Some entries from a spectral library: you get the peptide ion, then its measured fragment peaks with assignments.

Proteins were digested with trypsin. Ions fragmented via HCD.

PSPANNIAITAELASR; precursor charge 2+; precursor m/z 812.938
112.0866=18 <immonium R-NH3>
115.0862=17
116.0702=13
120.0811=76
127.0866=24
129.0654=14
129.1021=50
136.0756=49
141.1022=44
143.1174=18
147.1126=16
157.0604=21
157.0969=35 <a(2)>
158.0921=22 <y(1)-NH3>
167.0818=38 <b(2)-H2O>
169.0972=45
171.1126=20
175.0709=15
175.1190=100 <y(1)>
183.1489=19
185.0917=38 <b(2)>
195.0764=14
197.1281=12
200.1392=23
202.0828=12
203.0663=30
211.1435=15
212.1028=18
213.0862=14
217.1338=24
226.0826=14
228.1347=20
229.0936=23
240.0975=15
241.0819=24
242.1496=17
244.0921=23
245.1273=40 <y(2)-NH3>
258.1080=25
283.1412=61 <internal-PAN>
302.1349=15 <internal-TAE>
331.1252=20
355.1266=15
358.2134=14
376.1951=15
380.1575=20
397.1799=38 <internal-PANN>
446.2725=24 <y(4)>
510.2695=16 <internal-PANNI>
646.3503=15 <y(6)>
651.3652=22
677.3405=13
694.3661=20
747.4009=46 <y(7)>
860.4843=28 <y(8)>
880.5290=17
931.5209=87 <y(9)>
1008.5631=40
1034.5498=17
1044.6085=18 <y(10)>
1051.5660=17
1122.6089=13
1158.6481=15 <y(11)>
1272.6907=20 <y(12)>
ID confidence: secure

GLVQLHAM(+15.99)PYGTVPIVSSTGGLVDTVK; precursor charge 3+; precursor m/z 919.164
195.0887=36
197.1282=23
199.0704=14
199.1801=26
201.1232=33
211.1440=100
213.0866=13
214.1181=14
215.1392=22
216.0979=22 <internal-TGG>
226.1169=21
227.1016=13
228.1340=27 <internal-GGL>
233.1277=37
242.1493=15
256.0921=19
258.1071=12
261.1225=14
270.1467=25
270.1771=18 <b(3)>
274.1026=19
283.1406=13
284.1236=15
288.2023=65
300.1546=16
309.1556=15
310.2126=26 <internal-VPI>
311.1713=16
327.1650=14
341.1819=16
344.1570=16
347.2297=26 <y(3)>
384.1881=12
401.1792=33
457.2413=12
462.2558=35 <y(4)>
545.2676=25
561.3218=18 <y(5)>
648.3813=15 <b(6)>
658.3550=15
661.3105=12
719.4310=27
788.4509=22 <y(8)>
793.3896=18
802.4579=22 <b(8)-CH4SO>
866.4551=47 <b(8)>
889.4902=13 <y(9)>
906.4619=16
976.5283=21 <y(10)>
1035.5094=15
1063.5637=35 <y(11)>
1124.5264=14
1162.6309=29 <y(12)>
1181.5453=31
1191.4797=19
1192.4993=17
1206.5493=14
1244.6937=12
1252.5796=36
1266.6301=20 <b(12)-H2O>
1365.6610=14
1372.7563=40 <y(14)>
1417.6866=12
1438.6836=13
ID confidence: secure

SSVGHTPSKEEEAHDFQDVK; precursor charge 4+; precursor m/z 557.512
157.0602=5 <b(2)-H2O>
157.0967=7
159.1129=33
166.0971=8
167.0929=30
171.1122=5
175.0714=36 <b(2)>
178.0611=18
181.1083=6 <y(3)++>
187.1077=10
193.1084=6
195.0878=87
195.1133=5
198.1235=5
209.1043=10
216.1341=12
228.1706=13 <y(2)-H2O>
229.1550=5 <y(2)-NH3>
234.0982=21
235.1072=10
239.1137=26
241.0812=7
244.0929=12
246.1812=100 <y(2)>
250.1301=6
253.0927=15
256.1286=9 <b(3)-H2O>
276.1407=5
278.1238=11 <internal-GHT-H2O>
294.1558=19 <internal-VGH>
296.1350=41 <internal-GHT>
313.1863=12 <internal-PSK>
324.1295=9 <internal-AHD>
353.1932=6
361.2096=10 <y(3)>
391.1611=11 <internal-DFQ>
395.2030=16 <internal-VGHT>
424.2206=5
440.2320=7
444.7140=7 <y(7)++>
464.2253=6
468.2197=7 <b(5)>
480.2292=5 <y(8)++>
482.2368=7
506.1894=6 <internal-DFQD>
551.2576=6 <b(6)-H2O>
569.2691=9 <b(6)>
636.3354=15 <y(5)>
643.2428=13
651.2862=5
700.3132=8 <internal-PSKEEE>
707.2985=8
714.2798=7
751.3619=19 <y(6)>
771.3542=5
829.8954=7 <y(14)++>
880.4182=7 <y(15)++>
888.4238=11 <y(7)>
908.4091=7
959.4584=6 <y(8)>
1023.4378=10
1083.4076=5
1346.5787=5 <y(11)>
1413.6035=13
ID confidence: secure